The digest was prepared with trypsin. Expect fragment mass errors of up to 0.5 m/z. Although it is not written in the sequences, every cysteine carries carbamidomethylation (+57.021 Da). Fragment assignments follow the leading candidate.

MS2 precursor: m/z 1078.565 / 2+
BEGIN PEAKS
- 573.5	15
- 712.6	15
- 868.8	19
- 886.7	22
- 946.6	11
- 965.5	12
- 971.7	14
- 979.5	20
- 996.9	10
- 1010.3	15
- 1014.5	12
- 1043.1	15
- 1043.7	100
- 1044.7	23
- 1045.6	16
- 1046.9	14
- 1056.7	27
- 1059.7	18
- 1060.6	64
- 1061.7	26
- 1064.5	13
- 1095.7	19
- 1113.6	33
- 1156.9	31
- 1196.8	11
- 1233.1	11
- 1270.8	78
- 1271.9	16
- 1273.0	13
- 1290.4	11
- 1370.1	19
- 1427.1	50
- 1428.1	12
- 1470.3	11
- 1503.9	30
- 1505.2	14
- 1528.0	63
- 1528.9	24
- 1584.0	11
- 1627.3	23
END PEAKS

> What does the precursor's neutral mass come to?
2155.115 Da = 2 × (m/z − 1.00728).

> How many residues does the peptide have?
A total of 20 residues.

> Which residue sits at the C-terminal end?
Residue: arginine (R).

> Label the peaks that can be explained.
{"y5": 573.5, "y8": 946.6, "y9": 1043.7, "y10": 1156.9, "y11": 1270.8, "y12": 1370.1, "y13": 1427.1, "y14": 1528.0, "y15": 1627.3, "y19++": 1014.5, "b9": 886.7, "b11": 1113.6, "b15": 1584.0, "b7-H2O": 712.6, "b9-H2O": 868.8, "b11-H2O": 1095.7, "y9 isotope": 1044.7, "y11 isotope": 1271.9, "y13 isotope": 1428.1, "y14 isotope": 1528.9}

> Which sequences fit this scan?
EDADVVTGVNLPM[+15.9949]LIEVLGR
How sure: near certain